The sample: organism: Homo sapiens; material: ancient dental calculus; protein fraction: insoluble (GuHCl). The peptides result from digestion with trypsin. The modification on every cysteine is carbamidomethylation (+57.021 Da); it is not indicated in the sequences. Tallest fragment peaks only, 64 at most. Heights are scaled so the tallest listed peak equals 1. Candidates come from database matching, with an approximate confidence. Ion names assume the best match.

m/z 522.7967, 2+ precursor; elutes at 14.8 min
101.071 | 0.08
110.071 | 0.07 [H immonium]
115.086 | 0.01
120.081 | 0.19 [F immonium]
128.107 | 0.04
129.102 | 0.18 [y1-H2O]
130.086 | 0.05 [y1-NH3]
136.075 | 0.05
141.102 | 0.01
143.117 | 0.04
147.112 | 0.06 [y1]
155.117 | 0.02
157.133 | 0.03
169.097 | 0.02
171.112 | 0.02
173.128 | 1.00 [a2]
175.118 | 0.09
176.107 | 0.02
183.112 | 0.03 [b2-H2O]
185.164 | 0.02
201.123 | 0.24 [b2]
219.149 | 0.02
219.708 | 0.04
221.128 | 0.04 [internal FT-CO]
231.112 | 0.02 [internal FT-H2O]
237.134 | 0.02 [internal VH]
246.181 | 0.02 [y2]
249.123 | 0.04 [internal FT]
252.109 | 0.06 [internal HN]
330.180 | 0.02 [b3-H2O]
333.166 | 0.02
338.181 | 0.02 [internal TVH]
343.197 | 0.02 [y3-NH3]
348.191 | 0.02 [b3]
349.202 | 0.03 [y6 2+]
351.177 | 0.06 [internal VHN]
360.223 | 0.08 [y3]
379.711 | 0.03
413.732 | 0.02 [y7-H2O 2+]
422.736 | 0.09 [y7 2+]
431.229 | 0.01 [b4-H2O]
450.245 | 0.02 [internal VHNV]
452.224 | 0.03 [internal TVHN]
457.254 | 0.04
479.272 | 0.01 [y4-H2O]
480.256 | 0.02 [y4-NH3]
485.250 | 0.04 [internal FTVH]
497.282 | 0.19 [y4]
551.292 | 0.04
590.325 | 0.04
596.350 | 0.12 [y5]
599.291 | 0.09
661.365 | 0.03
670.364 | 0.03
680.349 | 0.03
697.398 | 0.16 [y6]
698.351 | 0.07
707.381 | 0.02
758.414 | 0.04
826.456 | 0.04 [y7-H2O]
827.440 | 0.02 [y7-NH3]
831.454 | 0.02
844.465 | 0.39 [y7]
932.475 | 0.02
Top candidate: TVFTVHNVK
Conf.: firm
Not ruled out: none in contention
PTMs: none
Formula: C48H77N13O13
Theoretical neutral mass: 1043.5764 Da
Precursor mass error: +2.4 ppm
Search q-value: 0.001